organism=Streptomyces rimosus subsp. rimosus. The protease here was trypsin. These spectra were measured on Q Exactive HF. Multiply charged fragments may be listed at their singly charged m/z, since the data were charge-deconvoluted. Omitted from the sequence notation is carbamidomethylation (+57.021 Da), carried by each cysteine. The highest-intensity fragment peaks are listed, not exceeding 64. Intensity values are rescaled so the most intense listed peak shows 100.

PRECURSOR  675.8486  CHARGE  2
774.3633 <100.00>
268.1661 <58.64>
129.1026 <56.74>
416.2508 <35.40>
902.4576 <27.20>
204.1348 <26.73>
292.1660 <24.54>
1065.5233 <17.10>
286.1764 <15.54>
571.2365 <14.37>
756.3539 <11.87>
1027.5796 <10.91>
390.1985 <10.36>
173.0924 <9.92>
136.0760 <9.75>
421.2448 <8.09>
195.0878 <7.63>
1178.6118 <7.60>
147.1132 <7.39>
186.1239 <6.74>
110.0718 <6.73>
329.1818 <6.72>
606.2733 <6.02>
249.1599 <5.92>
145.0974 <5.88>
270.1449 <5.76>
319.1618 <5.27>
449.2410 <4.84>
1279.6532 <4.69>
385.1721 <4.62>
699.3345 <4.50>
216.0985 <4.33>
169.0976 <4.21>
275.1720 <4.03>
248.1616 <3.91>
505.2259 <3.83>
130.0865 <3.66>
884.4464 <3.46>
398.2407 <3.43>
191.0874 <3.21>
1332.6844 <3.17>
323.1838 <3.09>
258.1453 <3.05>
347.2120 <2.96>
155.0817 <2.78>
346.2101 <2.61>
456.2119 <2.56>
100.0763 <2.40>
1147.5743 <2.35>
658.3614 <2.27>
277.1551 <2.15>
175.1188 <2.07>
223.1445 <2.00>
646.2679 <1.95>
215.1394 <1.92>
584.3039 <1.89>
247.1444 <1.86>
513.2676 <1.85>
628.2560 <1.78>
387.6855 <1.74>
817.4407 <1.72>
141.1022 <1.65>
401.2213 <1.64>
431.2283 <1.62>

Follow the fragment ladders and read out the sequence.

The 2+ precursor ion, m/z 675.8486, has neutral mass 1349.683 Da.

y series (read from the C-terminus; start 19.018, water plus a proton):
y1 147.1132: +128.0954 = K
y2 204.1348: +57.0216 = G
y3 319.1618: +115.0270 = D
y4 390.1985: +71.0367 = A
y5 505.2259: +115.0274 = D
y6 606.2733: +101.0474 = T
y8 774.3633: +168.0900 = a gap that could be A + P
y9 902.4576: +128.0943 = K
y10 1065.5233: +163.0657 = Y
y11 1178.6118: +113.0885 = L/I
y12 1279.6532: +101.0414 = T
The whole peptide (MH+) lies 71.04 above the last y ion, matching A

Reading from the N-terminal end, the b series starts at a proton (1.007):
b2 173.0924: +172.0851 = a gap that could be A + T
b3 286.1764: +113.0840 = L/I
b4 449.2410: +163.0646 = Y
b 1147.5743: +698.3333 = an open gap
Interval from the last b ion to the full peptide (MH+ less H2O): 185.11 = a gap that could be G + K

Result: ATLYK(168.0900 Da)TDADGK, incomplete where a mass is shown. L is written for L/I.

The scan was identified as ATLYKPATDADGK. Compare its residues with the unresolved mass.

168.0900 = PA (calculated 168.090)
Its calculated mass is 1349.683 Da, and the precursor gives 1349.683.

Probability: 99%
Peaks accounted for: 129.1026 (y1-H2O+) | 130.0865 (y1-NH3+) | 136.0760 (Y immonium) | 141.1022 (int(PA-CO)) | 145.0974 (a2+) | 147.1132 (y1+) | 155.0817 (b2-H2O+) | 169.0976 (int(PA)) | 173.0924 (b2+) | 186.1239 (y2-H2O+) | 204.1348 (y2+) | 215.1394 (int(TL)) | 249.1599 (int(LY-CO)) | 268.1661 (b3-H2O+) | 270.1449 (int(PAT)) | 277.1551 (int(LY)) | 286.1764 (b3+) | 292.1660 (int(YK)) | 319.1618 (y3+) | 329.1818 (b6-NH3++) | 385.1721 (int(PATD)) | 387.6855 (y8++) | 390.1985 (y4+) | 398.2407 (int(KPAT)) | 421.2448 (a4+) | 431.2283 (b4-H2O+) | 449.2410 (b4+) | 456.2119 (int(PATDA)) | 505.2259 (y5+) | 571.2365 (int(PATDAD)) | 606.2733 (y6+) | 756.3539 (y8-H2O+) | 774.3633 (y8+) | 884.4464 (y9-H2O+) | 902.4576 (y9+) | 1065.5233 (y10+) | 1147.5743 (b11+) | 1178.6118 (y11+) | 1279.6532 (y12+)